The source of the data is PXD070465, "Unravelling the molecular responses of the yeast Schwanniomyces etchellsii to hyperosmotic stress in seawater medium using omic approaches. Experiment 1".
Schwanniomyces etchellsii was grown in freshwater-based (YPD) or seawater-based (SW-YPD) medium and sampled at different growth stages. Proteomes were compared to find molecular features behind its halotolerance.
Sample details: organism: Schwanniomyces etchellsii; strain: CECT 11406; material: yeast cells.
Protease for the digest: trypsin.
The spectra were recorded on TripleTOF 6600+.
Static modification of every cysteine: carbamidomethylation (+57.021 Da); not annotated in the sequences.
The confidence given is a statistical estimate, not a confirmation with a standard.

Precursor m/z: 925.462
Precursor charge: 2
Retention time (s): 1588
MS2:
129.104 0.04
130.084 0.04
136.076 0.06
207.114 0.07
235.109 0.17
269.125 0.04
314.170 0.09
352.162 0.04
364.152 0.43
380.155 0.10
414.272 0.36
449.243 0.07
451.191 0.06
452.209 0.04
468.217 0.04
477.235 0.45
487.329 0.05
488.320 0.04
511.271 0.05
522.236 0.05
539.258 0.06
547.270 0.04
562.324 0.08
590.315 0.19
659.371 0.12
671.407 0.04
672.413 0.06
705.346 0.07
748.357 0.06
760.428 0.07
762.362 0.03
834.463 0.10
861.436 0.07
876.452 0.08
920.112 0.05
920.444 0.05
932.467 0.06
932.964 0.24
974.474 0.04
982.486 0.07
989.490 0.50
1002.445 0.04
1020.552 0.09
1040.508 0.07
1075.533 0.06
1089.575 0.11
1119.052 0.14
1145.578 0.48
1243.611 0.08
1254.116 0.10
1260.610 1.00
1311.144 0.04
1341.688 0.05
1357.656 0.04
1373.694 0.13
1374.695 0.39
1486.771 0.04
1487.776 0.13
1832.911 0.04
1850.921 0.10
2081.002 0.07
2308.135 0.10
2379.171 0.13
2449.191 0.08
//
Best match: YAELIDGVNDTGDNLLK (99%)
PTMs: none
Chemical formula: C80H128N20O30
Share of listed intensity explained: 54%
Peak annotations: 487.33 y4; 659.37 y6; 760.43 y7; 989.49 y9; 1145.58 y11; 1260.61 y12; 1373.69 y13; 1486.77 y14; 235.11 b2; 364.15 b3; 477.24 b4; 590.32 b5; 705.35 b6; 762.36 b7; 861.44 b8; 129.10 y1-H2O; 130.08 y1-NH3; 207.11 a2; 449.24 a4; 562.32 a5; 314.17 internal-AEL; 136.08 imm(Y)